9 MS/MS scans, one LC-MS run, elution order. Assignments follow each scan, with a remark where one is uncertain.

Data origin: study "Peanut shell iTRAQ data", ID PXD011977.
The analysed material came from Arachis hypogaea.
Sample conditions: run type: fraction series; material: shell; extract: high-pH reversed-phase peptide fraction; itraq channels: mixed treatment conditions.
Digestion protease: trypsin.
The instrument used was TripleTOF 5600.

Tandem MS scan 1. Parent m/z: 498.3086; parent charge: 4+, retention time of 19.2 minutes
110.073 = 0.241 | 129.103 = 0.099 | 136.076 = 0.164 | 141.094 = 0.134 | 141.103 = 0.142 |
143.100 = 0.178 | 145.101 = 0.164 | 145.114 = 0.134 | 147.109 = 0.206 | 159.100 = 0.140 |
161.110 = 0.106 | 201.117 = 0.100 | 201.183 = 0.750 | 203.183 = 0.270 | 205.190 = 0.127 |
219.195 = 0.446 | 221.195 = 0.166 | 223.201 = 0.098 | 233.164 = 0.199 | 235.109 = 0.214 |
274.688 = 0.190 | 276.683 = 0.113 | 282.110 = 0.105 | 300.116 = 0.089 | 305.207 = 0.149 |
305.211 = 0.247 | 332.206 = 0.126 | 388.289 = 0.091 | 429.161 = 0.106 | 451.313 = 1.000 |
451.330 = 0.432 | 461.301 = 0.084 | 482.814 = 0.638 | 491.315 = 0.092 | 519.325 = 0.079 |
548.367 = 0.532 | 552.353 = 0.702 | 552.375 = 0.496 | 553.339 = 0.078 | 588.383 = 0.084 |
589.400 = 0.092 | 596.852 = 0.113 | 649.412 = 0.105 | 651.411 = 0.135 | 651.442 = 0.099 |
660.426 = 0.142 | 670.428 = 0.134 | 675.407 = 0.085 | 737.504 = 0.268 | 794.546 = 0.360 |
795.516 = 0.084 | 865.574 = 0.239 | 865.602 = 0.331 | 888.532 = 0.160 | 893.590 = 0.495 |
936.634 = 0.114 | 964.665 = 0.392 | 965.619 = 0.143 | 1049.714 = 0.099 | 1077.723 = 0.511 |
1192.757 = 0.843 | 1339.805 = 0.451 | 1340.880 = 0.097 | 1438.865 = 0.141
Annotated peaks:
m/z 451.313: y1
m/z 552.375: y2
m/z 276.683: y2++
m/z 651.442: y3
m/z 737.504: b1
m/z 794.546: b2
m/z 893.590: b3
m/z 482.814: b4++
m/z 1077.723: b5
m/z 1192.757: b6
m/z 1339.805: b7
m/z 1438.865: b8
m/z 865.602: a3
m/z 1049.714: a5
m/z 305.211: cleaved tag
Peptide call: (itraq8)-K(itraq8)GVAIN(deam)FVTK(itraq8)
ID confidence: 0.95

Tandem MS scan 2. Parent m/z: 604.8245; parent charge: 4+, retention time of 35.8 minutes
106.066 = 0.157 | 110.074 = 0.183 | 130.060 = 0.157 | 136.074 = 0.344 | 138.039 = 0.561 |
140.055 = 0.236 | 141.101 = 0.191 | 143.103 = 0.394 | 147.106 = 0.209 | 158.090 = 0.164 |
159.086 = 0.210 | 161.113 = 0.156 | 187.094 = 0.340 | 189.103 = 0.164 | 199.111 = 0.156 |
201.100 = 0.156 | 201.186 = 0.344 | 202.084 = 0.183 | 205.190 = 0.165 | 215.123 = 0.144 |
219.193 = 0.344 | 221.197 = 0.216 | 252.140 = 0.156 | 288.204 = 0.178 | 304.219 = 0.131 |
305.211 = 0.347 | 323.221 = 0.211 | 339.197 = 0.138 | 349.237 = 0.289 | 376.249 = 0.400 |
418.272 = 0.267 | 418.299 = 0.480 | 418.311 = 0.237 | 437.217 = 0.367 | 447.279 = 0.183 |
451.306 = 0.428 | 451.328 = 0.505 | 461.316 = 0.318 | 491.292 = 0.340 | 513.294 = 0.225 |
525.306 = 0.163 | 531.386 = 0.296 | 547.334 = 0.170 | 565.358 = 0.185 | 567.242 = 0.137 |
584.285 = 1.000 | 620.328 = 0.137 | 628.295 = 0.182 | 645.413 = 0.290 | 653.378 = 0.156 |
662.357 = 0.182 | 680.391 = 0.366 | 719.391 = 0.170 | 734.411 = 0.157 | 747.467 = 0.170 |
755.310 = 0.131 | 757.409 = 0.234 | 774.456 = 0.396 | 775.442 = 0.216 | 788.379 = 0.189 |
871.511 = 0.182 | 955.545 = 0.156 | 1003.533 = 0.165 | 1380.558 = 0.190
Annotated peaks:
m/z 565.358: y2
m/z 680.391: y3
m/z 418.299: b1
m/z 531.386: b2
m/z 645.413: b3
m/z 774.456: b4
m/z 871.511: b5
m/z 955.545: b6-NH3
m/z 136.074: imm(Y)
m/z 305.211: cleaved tag
Peptide call: (itraq8)-IINEPTAAALSYGMN(deam)NK(itraq8)
ID confidence: 0.50

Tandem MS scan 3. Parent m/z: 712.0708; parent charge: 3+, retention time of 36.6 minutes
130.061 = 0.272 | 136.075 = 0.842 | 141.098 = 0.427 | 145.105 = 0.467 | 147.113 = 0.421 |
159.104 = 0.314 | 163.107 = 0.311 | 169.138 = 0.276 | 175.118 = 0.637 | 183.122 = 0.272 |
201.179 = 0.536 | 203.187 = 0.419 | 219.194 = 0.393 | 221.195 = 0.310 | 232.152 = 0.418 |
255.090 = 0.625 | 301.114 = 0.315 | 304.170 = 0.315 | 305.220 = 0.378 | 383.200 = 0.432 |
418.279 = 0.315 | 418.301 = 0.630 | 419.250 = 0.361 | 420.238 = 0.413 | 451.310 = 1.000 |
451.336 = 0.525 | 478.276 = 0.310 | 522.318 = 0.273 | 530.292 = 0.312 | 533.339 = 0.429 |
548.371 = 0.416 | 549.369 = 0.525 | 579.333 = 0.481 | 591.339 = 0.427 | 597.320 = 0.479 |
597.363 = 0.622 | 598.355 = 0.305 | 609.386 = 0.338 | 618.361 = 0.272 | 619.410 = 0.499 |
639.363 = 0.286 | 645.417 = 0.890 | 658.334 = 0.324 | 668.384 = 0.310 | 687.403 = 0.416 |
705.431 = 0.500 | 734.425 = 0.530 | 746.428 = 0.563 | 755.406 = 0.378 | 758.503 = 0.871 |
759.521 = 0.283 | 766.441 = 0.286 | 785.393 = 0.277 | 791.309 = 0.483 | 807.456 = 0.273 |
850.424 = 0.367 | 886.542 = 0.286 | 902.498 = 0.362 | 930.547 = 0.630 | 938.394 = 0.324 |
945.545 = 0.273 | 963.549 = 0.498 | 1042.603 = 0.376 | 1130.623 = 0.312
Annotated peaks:
m/z 451.310: y1
m/z 548.371: y2
m/z 619.410: y3
m/z 734.425: y4
m/z 930.547: y6
m/z 522.318: y7++
m/z 418.301: b1
m/z 687.403: b4
m/z 963.549: b6
m/z 945.545: b6-H2O
m/z 136.075: imm(Y)
Peptide call: (itraq8)-LGPN(deam)YLQIPVN(deam)APK(itraq8)
ID confidence: 0.85
Other possibilities: (itraq8)-LGPN(deam)YLQLPVN(deam)APK(itraq8), probability 0.15
Mass alone cannot separate the I and L versions.

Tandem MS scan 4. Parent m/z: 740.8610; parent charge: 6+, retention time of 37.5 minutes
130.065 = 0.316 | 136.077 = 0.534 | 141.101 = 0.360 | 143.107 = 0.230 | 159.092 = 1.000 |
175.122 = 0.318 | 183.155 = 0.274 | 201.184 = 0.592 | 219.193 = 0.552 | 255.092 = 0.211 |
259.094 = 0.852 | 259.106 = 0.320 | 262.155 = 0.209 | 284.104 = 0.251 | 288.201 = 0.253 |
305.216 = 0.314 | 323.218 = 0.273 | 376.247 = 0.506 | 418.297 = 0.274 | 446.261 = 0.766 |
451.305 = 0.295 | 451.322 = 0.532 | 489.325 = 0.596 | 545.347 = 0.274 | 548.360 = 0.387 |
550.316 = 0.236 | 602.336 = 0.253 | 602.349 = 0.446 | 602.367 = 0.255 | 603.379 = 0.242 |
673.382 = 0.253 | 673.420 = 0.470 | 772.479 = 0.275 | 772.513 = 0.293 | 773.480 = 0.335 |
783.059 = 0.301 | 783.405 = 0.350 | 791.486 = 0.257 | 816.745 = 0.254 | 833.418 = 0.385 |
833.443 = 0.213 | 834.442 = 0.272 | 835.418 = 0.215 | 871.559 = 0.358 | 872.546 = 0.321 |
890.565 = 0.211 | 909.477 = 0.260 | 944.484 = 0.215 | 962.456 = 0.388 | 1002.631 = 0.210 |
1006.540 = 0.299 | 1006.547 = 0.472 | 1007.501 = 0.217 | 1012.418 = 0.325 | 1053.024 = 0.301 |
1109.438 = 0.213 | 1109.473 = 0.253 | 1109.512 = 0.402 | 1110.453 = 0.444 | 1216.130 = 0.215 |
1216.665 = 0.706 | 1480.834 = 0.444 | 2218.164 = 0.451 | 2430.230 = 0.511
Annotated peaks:
m/z 175.122: y1
m/z 262.155: y2
m/z 545.347: y5
m/z 602.367: y6
m/z 833.418: y8
m/z 962.456: y9
m/z 418.297: b1
m/z 603.379: b3
m/z 550.316: b7++
m/z 1053.024: b16++
m/z 2218.164: b17
m/z 783.059: b18+++
m/z 816.745: b19+++
m/z 2430.230: b19-H2O
m/z 1216.130: b19-NH3++
m/z 136.077: imm(Y)
m/z 159.092: imm(W)
m/z 305.216: cleaved tag
Peptide call: (itraq8)-LNAQRPDNRIESEGGYIETWNPNNQEFEC(cam)AGVALSR selected as M+1
ID confidence: 0.35
Other possibilities: (itraq8)-LNAQRPDNRLESEGGYIETWNPNNQEFEC(cam)AGVALSR selected as M+1, probability 0.35; (itraq8)-LNAQRPDNRIESEGGYIETWNPN(deam)NQEFEC(cam)AGVALSR, probability 0.05; (itraq8)-LNAQRPDNRIESEGGYIETWN(deam)PNNQEFEC(cam)AGVALSR, probability 0.05

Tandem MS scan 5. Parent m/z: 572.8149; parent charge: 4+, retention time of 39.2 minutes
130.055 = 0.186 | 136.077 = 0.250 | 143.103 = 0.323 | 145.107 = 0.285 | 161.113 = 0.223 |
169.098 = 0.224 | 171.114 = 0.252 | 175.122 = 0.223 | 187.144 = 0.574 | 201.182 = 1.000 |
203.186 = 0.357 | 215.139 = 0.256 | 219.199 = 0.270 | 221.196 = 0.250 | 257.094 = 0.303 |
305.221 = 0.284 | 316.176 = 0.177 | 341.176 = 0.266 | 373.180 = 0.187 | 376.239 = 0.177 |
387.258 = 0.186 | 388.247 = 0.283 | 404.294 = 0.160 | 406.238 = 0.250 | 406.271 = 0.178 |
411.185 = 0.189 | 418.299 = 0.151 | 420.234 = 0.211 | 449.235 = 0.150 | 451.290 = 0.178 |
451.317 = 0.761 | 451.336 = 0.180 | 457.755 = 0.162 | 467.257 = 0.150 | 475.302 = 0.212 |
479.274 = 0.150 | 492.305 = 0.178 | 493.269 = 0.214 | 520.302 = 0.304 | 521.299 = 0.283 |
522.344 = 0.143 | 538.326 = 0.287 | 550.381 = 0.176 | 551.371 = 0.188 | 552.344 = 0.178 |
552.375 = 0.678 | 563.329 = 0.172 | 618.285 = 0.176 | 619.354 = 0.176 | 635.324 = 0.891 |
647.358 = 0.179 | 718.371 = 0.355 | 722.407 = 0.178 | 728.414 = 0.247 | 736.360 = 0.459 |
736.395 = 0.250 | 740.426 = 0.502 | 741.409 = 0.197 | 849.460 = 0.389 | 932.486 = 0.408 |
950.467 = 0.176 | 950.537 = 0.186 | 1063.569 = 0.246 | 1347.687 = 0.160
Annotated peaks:
m/z 451.317: y1
m/z 740.426: y4
m/z 520.302: b2
m/z 635.324: b3
m/z 849.460: b5
m/z 718.371: b4-H2O
m/z 492.305: a2
Peptide call: (itraq8)-TNN(deam)TLTIIDSGIGMTK(itraq8)
ID confidence: 0.80
Other possibilities: (itraq8)-TN(deam)NTLTIIDSGIGMTK(itraq8), probability 0.05
Localization is not certain.

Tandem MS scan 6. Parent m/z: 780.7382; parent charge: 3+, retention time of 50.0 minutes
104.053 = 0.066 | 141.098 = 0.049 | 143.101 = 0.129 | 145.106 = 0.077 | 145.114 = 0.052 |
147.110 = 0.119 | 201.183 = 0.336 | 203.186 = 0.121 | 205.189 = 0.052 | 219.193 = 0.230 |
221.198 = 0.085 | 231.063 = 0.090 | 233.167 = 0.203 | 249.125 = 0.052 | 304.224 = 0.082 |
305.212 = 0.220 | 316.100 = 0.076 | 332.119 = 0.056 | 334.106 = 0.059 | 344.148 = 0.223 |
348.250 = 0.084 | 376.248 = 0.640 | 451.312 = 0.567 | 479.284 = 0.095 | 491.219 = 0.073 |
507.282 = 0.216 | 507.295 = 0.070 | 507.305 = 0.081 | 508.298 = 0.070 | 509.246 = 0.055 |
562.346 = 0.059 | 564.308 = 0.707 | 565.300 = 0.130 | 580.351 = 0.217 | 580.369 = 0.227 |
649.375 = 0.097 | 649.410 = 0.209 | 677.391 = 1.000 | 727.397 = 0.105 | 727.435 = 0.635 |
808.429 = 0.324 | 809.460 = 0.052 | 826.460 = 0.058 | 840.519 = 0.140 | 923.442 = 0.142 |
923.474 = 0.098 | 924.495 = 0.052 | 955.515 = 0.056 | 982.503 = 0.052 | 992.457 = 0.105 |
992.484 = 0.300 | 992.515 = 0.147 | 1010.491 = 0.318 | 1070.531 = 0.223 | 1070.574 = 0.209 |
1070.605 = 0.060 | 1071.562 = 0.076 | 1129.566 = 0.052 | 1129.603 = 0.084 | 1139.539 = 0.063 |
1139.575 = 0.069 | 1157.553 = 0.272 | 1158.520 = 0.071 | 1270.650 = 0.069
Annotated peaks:
m/z 451.312: y1
m/z 580.369: y2
m/z 727.435: y3
m/z 840.519: y4
m/z 1070.574: y6
m/z 376.248: b1
m/z 507.295: b2
m/z 564.308: b3
m/z 677.391: b4
m/z 808.429: b5
m/z 923.474: b6
m/z 1010.491: b7
m/z 1157.553: b8
m/z 1270.650: b9
m/z 562.346: y2-H2O
m/z 992.484: b7-H2O
m/z 1139.539: b8-H2O
m/z 348.250: a1
m/z 982.503: a7
m/z 1129.566: a8
m/z 334.106: int MN(deam)S
m/z 104.053: imm(M)
m/z 305.212: cleaved tag
Peptide call: (itraq8)-AMGIMN(deam)SFIN(deam)DIFEK(itraq8)
ID confidence: 0.70
Other possibilities: (itraq8)-AMGIMN(deam)SFINDIFEK(itraq8) selected as M+1, probability 0.30
A deamidated peptide is hard to tell from a heavier isotope of the unmodified one.

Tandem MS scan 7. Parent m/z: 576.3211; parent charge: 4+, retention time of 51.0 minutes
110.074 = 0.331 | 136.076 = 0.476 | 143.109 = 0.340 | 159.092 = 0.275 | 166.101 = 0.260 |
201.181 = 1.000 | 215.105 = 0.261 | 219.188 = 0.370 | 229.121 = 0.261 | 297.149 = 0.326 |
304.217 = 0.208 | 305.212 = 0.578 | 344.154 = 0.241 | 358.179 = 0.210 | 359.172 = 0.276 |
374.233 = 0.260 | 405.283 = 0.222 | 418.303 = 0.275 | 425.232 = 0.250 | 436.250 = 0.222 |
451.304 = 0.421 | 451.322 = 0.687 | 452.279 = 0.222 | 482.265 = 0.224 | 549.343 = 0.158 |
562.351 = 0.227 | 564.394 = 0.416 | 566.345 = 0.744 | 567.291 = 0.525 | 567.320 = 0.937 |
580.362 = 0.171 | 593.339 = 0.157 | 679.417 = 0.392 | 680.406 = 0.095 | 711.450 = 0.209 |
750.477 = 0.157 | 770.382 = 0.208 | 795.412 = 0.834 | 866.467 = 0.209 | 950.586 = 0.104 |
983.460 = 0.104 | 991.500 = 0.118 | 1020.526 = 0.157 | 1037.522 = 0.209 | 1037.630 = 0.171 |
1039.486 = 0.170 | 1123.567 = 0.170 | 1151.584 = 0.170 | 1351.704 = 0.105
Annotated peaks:
m/z 451.322: y1
m/z 566.345: y2
m/z 679.417: y3
m/z 750.477: y4
m/z 950.586: y6
m/z 1037.630: y7
m/z 452.279: b1
m/z 680.406: b3
m/z 795.412: b4
m/z 866.467: b5
m/z 1151.584: b8
m/z 1351.704: b10
m/z 305.212: cleaved tag
Peptide call: (itraq8)-FDIDAN(deam)GILSVTAIDK(itraq8) selected as M+1
ID confidence: 0.75
Other possibilities: (itraq8)-FDIDANGILSVTAIDK(itraq8) selected as M+2, probability 0.15
A deamidated peptide is hard to tell from a heavier isotope of the unmodified one.

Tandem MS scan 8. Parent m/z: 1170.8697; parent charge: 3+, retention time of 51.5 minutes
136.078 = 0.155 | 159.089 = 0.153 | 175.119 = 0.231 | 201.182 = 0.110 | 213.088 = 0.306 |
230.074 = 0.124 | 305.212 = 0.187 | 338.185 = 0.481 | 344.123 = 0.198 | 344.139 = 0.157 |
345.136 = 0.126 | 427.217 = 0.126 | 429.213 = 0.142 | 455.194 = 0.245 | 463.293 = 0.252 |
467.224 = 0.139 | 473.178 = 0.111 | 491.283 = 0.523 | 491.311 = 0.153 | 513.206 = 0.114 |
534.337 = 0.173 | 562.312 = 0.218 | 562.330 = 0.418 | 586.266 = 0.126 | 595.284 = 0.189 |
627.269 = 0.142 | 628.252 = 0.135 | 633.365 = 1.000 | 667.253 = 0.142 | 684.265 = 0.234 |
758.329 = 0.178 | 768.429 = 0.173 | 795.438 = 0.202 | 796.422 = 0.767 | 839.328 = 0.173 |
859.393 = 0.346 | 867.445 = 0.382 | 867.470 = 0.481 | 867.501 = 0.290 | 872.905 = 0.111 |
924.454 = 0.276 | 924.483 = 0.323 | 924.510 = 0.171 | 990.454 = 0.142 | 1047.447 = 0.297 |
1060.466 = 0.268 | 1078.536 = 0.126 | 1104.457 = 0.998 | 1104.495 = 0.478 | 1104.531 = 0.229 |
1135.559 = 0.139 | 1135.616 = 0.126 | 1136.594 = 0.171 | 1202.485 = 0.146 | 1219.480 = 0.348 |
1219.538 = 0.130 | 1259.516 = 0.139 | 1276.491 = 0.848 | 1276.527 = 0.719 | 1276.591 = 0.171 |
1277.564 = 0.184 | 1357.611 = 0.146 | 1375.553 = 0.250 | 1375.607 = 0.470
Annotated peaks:
m/z 175.119: y1
m/z 338.185: y2
m/z 467.224: y3
m/z 595.284: y4
m/z 859.393: y6
m/z 990.454: y7
m/z 1047.447: y8
m/z 1104.495: y9
m/z 1276.527: y11
m/z 1375.607: y12
m/z 491.283: b1
m/z 562.330: b2
m/z 633.365: b3
m/z 796.422: b4
m/z 867.470: b5
m/z 924.483: b6
m/z 1202.485: y10-NH3
m/z 1259.516: y11-NH3
m/z 1357.611: y12-H2O
m/z 463.293: a1
m/z 534.337: a2
m/z 768.429: a4
m/z 213.088: int DP
m/z 473.178: int GWND
m/z 513.206: int WNDP
m/z 136.078: imm(Y)
m/z 305.212: cleaved tag
Peptide call: (itraq8)-WAAYAGPGGWNDPDMLEVGN(deam)GGMTYQEYR
ID confidence: 0.90

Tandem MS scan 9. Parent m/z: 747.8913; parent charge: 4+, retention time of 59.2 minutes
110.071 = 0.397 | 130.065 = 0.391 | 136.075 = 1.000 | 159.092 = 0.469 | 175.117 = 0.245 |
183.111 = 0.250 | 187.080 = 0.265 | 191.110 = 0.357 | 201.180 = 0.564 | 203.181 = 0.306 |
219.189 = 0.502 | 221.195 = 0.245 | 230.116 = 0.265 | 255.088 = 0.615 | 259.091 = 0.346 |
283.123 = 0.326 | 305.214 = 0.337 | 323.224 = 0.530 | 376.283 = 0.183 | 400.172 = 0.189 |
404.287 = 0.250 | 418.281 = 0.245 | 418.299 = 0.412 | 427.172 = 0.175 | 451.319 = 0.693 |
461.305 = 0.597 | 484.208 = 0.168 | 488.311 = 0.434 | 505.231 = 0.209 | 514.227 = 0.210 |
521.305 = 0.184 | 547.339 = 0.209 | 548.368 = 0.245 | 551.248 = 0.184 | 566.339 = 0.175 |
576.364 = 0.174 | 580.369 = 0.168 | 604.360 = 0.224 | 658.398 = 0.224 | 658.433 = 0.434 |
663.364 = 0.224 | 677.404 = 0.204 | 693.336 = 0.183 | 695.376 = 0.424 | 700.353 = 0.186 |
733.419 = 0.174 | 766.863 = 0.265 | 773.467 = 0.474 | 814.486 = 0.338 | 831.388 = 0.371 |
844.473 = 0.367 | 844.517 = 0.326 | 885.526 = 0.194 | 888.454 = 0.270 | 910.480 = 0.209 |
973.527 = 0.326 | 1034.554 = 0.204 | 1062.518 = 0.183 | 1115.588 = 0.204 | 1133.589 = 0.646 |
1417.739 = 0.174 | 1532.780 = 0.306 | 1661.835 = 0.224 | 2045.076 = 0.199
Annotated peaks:
m/z 175.117: y1
m/z 488.311: y4
m/z 658.433: y6
m/z 844.473: y8
m/z 973.527: y9
m/z 418.299: b1
m/z 547.339: b2
m/z 1133.589: b8
m/z 1417.739: b10
m/z 1532.780: b11
m/z 831.388: b12++
m/z 1115.588: b8-H2O
m/z 700.353: b10-H2O++
m/z 110.071: imm(H)
m/z 305.214: cleaved tag
Peptide call: (itraq8)-IEN(deam)AEGLTHFDEILQEADGIILSR
ID confidence: 0.80